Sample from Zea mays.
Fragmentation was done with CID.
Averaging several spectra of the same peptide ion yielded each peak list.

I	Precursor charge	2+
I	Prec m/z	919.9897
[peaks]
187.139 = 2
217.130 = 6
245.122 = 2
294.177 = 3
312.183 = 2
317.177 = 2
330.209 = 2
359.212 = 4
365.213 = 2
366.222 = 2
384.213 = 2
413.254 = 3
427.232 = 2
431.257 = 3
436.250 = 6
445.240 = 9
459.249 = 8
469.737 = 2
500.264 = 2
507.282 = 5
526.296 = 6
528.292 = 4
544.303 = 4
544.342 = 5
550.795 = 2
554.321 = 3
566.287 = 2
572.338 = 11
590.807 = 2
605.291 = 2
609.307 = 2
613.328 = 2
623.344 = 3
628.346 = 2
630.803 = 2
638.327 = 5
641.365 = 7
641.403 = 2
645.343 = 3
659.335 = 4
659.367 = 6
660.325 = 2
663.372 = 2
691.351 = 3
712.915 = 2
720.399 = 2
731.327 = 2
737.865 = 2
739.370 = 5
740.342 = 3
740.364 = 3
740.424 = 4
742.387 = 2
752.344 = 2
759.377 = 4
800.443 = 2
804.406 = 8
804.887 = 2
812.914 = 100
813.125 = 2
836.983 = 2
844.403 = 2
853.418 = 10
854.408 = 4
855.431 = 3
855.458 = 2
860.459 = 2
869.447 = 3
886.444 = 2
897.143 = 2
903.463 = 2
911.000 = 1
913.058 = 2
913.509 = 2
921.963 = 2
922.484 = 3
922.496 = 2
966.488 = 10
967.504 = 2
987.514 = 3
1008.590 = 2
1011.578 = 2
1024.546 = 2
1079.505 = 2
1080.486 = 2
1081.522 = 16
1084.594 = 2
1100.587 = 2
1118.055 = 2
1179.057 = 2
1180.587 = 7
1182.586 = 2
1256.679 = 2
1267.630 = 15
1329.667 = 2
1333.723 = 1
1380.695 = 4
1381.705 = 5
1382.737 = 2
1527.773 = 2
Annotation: 187.139 = a2 | 217.130 = internal PF-CO | 245.122 = internal PF | 294.177 = y2 | 312.183 = b3 | 365.213 = y3 | 431.257 = a4 | 436.250 = y4 | 445.240 = internal PFIS | 459.249 = b4 | 507.282 = y5 | 544.303 = internal PFISV | 544.342 = a5 | 554.321 = b5-H2O | 572.338 = b5 | 590.807 = y11^2 | 638.327 = y6 | 641.365 = b6-H2O | 659.335 = internal PFISVD | 659.367 = b6 | 739.370 = y7 | 740.364 = y7 13C | 740.424 = b7-H2O | 804.406 = y15-NH3^2 | 812.914 = y15^2 | 853.418 = y8 | 854.408 = y8 13C | 855.458 = b8-H2O | 860.459 = y16-H2O^2 | 869.447 = y16^2 | 966.488 = y9 | 967.504 = y9 13C | 1081.522 = y10 | 1100.587 = b10 | 1180.587 = y11 | 1267.630 = y12 | 1380.695 = y13 | 1381.705 = y13 13C | 1527.773 = y14
Ranking:
* TLPFISVDLNTMAAAFK - confident, 99%
PTMs: none
Monoisotopic mass: 1837.9648 Da
Residues whose order the peaks leave open: F16-K17